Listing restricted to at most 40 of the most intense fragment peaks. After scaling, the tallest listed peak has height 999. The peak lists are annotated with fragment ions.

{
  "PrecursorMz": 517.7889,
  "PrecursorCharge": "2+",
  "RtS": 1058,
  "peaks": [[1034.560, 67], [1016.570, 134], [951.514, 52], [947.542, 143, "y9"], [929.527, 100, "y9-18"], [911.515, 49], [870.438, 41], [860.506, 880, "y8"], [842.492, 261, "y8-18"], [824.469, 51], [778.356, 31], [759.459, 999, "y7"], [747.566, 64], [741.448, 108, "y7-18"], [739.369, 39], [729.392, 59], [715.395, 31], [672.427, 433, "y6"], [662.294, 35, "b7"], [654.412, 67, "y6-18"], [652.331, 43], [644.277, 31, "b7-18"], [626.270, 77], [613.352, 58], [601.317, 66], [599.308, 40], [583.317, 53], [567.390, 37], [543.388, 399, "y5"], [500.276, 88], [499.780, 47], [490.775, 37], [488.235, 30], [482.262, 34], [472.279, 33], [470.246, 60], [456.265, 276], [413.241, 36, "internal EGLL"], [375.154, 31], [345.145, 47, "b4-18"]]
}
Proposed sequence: SSTSEGLLLK - almost certain
Error: -2.2 ppm; Share of listed intensity explained: 68%; Cleavages seen: 6 of 9; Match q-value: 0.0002; Protein match: Large ribosomal subunit protein uL1m (MRPL1, Q9BYD6); Position in protein: 297-306; Protein's organism: Homo sapiens; Order not shown by the fragments: G6-L7, L8-K10

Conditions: Organisms in this study: Caenorhabditis elegans and Homo sapiens. Sample conditions: strain: Flp-In T-REx 293 (HEK293-derived). Digested with trypsin. Instrument: timsTOF Pro.